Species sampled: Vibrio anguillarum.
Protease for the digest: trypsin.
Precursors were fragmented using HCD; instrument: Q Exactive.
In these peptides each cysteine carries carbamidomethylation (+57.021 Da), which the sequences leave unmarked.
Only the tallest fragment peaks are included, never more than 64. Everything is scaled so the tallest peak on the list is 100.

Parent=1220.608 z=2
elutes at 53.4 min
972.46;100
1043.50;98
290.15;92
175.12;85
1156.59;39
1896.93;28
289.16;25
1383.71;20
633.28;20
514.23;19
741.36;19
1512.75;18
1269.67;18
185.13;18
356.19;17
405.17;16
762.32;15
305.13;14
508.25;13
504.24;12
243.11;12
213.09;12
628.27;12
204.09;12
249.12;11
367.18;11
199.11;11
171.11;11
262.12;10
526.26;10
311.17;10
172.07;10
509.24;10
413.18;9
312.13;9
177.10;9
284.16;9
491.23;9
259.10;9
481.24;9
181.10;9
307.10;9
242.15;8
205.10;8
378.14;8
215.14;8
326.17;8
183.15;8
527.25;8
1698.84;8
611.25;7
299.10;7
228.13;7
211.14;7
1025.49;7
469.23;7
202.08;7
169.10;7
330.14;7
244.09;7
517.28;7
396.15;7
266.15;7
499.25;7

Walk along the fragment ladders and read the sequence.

From precursor m/z 1220.608 and charge 2+, the neutral mass comes to 2439.201 Da.

y ladder from the C-terminus, baseline water + proton = 19.018:
y1 175.12: +156.10 = R
y2 290.15: +115.03 = D
y3 405.17: +115.02 = D
y4 504.24: +99.07 = V
y5 633.28: +129.04 = E
y6 762.32: +129.04 = E
y8 972.46: +210.14 = a gap that may be L/I + P (this step gives no order)
y9 1043.50: +71.04 = A
y10 1156.59: +113.09 = L/I
y11 1269.67: +113.08 = L/I
y12 1383.71: +114.04 = N
y13 1512.75: +129.04 = E
y14 1698.84: +186.09 = W
y16 1896.93: +198.09 = a gap that may be P + T (this step gives no order)
Between the last y ion and the whole peptide (MH+): 543.28 = a gap that this step does not resolve

Start at 1.007 (a proton) and follow the b series from the N-terminus:
b2 185.13: +184.12 = a gap that may be A + L/I (this step gives no order)
b3 242.15: +57.02 = G
b4 356.19: +114.04 = N

Given the precursor mass, the b ion at 356.19 and the y ion at 1896.93 break bonds that are 188.10 apart: a gap that may be S + T (this step gives no order)

Together the steps give [gap 184.12]GN[gap 188.10][gap 198.09]WENLLA[gap 210.14]EEVDDR, with each open stretch written as its mass. I and L are not distinguished.

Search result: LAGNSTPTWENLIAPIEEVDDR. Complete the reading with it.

The gap of 184.12 is LA, calculated 184.121.
The gap of 188.10 is ST, calculated 188.080.
The gap of 198.09 is PT, calculated 198.100.
The gap of 210.14 is PI, calculated 210.137.
Its calculated mass is 2439.192 Da, and the precursor gives 2439.201.

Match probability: 99%
Peak labels: internal AP (169.10); internal TP-CO (171.11); internal GN (172.07); y1 (175.12); internal TP-H2O (181.10); internal PI-CO (183.15); b2 (185.13); internal TP (199.11); internal NS (202.08); internal PI (211.14); internal NL (228.13); b3 (242.15); internal AGN (243.11); internal EN (244.09); internal GNS (259.10); y2 (290.15); internal AGNS (330.14); b4 (356.19); y3 (405.17); internal PIEE (469.23); y4 (504.24); internal PTWE (514.23); b6-H2O (526.26); b6-NH3 (527.25); internal PTWEN (628.27); y5 (633.28); internal PTWENL (741.36); y6 (762.32); y8 (972.46); y9-H2O (1025.49); y9 (1043.50); y10 (1156.59); y11 (1269.67); y12 (1383.71); y13 (1512.75); y14 (1698.84); y16 (1896.93)